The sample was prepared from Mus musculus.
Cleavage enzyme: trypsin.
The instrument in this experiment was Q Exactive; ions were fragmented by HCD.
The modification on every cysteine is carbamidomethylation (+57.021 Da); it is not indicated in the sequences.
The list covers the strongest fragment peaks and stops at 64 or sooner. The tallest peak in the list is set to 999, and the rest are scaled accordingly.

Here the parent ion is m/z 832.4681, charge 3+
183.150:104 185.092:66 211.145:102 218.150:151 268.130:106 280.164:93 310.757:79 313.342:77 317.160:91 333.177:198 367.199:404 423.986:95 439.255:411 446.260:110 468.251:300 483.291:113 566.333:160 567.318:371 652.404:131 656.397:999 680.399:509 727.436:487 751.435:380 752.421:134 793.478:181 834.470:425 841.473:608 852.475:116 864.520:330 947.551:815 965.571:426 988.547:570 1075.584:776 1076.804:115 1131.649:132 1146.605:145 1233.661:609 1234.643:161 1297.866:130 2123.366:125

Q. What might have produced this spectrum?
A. IPLQEVLATPSLSASFNAPLLDAK (prob. 99%)

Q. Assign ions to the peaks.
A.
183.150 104 a2+
185.092 66 internal PS
211.145 102 b2+
218.150 151 y2+
268.130 106 n/a
280.164 93 n/a
310.757 79 n/a
313.342 77 n/a
317.160 91 n/a
333.177 198 y3+
367.199 404 n/a
423.986 95 n/a
439.255 411 internal PLLD
446.260 110 y4+
468.251 300 n/a
483.291 113 n/a
566.333 160 n/a
567.318 371 internal PLQEV
652.404 131 a6+
656.397 999 y6+
680.399 509 b6+
727.436 487 y7+
751.435 380 n/a
752.421 134 n/a
793.478 181 b7+
834.470 425 n/a
841.473 608 y8+
852.475 116 n/a
864.520 330 b8+
947.551 815 b9-H2O+
965.571 426 b9+
988.547 570 y9+
1075.584 776 y10+
1076.804 115 n/a
1131.649 132 b11-H2O+
1146.605 145 y11+
1233.661 609 y12+
1234.643 161 n/a
1297.866 130 n/a
2123.366 125 n/a

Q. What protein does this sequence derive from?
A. Dysferlin (Dysf, Q9ESD7), residues 86 to 109.

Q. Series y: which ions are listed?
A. y2, y3, y4, y6, y7, y8, y9, y10, y11 and y12.